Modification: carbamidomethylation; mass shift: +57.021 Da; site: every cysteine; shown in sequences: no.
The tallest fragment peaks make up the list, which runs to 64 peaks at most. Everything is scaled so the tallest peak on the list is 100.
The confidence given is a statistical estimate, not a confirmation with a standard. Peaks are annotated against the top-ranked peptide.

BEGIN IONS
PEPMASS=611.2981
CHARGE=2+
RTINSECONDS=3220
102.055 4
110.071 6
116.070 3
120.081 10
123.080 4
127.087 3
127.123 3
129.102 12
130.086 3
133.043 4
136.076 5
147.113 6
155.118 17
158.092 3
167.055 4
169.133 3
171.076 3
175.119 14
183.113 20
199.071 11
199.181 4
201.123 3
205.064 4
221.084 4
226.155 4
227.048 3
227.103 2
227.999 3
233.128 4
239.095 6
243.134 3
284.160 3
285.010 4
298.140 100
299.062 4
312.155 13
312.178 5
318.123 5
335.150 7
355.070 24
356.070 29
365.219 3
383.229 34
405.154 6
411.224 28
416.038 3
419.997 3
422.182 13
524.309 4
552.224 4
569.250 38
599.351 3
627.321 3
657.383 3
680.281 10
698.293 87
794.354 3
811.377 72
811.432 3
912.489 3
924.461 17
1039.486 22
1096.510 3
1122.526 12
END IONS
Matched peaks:
102.055	Imm-E
120.081	Imm-F
133.043	Imm-C(cam)
155.118	a2
158.092	y1-NH3
175.119	y1
183.113	b2
243.134	internal LE
298.140	b3
318.123	y2-NH3
335.150	y2
383.229	a4
405.154	y3-NH3
411.224	b4
422.182	y3
524.309	b5
552.224	y4-NH3
569.250	y4
680.281	y5-H2O
698.293	y5
794.354	y6-NH3
811.377	y6
924.461	y7
1039.486	y8
1096.510	y9
Ranking:
* [Delta:H(2)C(2)]-VGDLLEFSCR (prob. 85%)
* something unlisted (prob. 15%)
Modifications: an acetaldehyde adduct on the N-terminus; Precursor error: -3.5 ppm; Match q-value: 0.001; Protein: Complement factor H-related protein C (Cfhr4, Q0KHD3); Organism: Mus musculus; Residues the ladder does not order: none

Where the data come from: The material is from Mus musculus. Recorded for this sample: material: blood plasma. Peptides were generated by digestion with trypsin. Fragmentation mode: HCD.